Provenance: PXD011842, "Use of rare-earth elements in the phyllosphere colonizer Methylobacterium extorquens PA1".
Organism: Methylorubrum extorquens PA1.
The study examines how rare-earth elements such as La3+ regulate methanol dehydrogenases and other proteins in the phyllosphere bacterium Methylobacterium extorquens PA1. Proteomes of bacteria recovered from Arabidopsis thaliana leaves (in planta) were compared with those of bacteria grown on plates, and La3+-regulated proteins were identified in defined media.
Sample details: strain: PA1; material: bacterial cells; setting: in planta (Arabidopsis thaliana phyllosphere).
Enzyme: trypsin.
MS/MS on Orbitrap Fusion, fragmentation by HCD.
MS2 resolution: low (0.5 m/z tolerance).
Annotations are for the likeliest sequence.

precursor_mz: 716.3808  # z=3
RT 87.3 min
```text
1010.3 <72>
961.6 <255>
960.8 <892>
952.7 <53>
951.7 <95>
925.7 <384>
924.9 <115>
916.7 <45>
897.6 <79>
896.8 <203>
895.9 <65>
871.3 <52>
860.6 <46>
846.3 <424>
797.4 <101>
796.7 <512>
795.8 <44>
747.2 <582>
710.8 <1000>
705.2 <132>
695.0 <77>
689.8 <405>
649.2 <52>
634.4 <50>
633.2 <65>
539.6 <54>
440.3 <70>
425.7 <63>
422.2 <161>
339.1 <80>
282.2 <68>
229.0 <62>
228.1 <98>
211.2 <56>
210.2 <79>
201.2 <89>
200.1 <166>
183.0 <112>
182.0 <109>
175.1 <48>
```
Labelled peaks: y1 +R 175.1 | y7++ 425.7 | y10+++ +WLD 422.2 | y11++ +L 689.8 | y12++ +D 747.2 | y13++ +V 796.7 | y14++ +V 846.3 | y15++ +T 896.8 | y16++ +G 924.9 | y17++ +A 960.8 | y18++ +V 1010.3 | b2 +QV 228.1 | y17-H2O++ 951.7 | b2-H2O 210.2 | b3-NH3 282.2 | b4-NH3 339.1 | b5-NH3 440.3 | a2 200.1
Interpretation: QVAGTVVDLWLDRGESFVR [almost certain]
Modified residues: none | Chemical formula: C96H151N27O29 | Calculated mass: 2146.1171 Da | Precursor error: +1.6 ppm | Matched intensity: 58% | Precursor neutral mass: 2146.121 Da | Residues the ladder does not order: W10-D12, R13-V18